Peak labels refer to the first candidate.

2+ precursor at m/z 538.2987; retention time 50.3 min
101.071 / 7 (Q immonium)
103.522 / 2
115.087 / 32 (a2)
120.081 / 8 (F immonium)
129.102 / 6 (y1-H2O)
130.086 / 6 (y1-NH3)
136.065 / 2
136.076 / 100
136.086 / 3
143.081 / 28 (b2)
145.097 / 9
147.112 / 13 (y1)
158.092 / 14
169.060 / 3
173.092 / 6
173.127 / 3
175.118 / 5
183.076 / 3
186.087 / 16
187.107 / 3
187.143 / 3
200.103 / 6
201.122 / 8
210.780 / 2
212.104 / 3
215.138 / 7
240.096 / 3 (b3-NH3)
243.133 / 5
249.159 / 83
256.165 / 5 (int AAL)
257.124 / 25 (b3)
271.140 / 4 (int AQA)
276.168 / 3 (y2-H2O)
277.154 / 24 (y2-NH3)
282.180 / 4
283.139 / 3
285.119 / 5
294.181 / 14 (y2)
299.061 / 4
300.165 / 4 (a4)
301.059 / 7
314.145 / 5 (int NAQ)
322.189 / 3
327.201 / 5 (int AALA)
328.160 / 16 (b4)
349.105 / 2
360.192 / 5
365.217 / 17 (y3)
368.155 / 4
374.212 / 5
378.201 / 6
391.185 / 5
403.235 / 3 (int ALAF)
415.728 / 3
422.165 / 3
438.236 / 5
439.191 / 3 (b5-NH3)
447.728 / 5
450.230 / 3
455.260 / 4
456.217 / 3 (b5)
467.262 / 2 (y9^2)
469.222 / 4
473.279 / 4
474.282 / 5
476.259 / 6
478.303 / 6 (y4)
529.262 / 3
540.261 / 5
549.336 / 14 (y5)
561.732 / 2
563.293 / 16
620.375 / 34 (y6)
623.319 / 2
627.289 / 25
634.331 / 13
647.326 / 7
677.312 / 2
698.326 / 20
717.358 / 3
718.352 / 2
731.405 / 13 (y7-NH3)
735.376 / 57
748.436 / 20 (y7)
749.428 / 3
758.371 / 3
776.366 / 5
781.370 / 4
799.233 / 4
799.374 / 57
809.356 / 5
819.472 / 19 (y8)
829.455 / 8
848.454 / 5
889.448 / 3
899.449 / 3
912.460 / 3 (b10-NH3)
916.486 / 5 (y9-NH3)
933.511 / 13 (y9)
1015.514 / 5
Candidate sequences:
1) AANAQAALAFK: high, 99%
PTMs: none; Molecular formula: C48H78N14O14; Error: +0.6 ppm; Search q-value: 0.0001; Residues whose order the peaks leave open: none

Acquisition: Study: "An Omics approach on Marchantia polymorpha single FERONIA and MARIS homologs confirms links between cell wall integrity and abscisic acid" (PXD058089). The sample was sourced from Marchantia polymorpha. Recorded for this sample: run type: fraction series; material: thallus with rhizoids; pooled conditions: Tak-1, Tak-2, Mpfer-1, Mpmri-1; extract: strong cation exchange fractionation; fraction: SCX fraction 6. The digesting enzyme was trypsin. Peptides were fragmented with HCD and the spectra were recorded on Q Exactive Plus.